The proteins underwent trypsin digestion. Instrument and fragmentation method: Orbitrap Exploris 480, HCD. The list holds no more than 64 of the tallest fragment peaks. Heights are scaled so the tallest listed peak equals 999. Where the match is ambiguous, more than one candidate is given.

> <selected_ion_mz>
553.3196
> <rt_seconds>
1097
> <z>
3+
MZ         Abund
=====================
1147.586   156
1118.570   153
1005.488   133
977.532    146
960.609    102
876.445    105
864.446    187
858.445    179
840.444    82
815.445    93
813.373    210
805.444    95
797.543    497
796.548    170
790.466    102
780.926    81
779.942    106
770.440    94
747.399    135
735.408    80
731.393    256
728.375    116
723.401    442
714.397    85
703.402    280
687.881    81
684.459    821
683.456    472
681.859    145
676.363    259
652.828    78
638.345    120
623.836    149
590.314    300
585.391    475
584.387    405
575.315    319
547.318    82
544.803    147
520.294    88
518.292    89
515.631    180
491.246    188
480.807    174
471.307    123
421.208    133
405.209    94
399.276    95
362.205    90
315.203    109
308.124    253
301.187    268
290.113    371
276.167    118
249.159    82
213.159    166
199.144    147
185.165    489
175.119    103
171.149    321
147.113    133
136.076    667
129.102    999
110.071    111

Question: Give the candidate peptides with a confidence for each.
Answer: VIAKKLEEATGIETR
P(correct): 0.99
Competing matches: none in contention

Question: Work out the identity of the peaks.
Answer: a2 (185.17), y13(2+) (723.40), y5 (575.32), y6 (676.36), b2 (213.16), y10 (1118.57), y11(2+) (623.84), y7 (747.40), y9 (1005.49), y2 (276.17), y14(2+) (779.94), y8 (876.45), y1 (175.12), y3 (405.21), y4 (518.29), y14(3+) (520.29), y13-H2O(2+) (714.40), prec-H2O(3+) (547.32), y12(2+) (687.88)
Another precursor seems to contribute: GSYLVIRPAK (2+, m/z 552.33): y1 (147.11), b3 (308.12), y3 (315.20), b4 (421.21), y4 (471.31), y5 (584.39), y6 (683.46)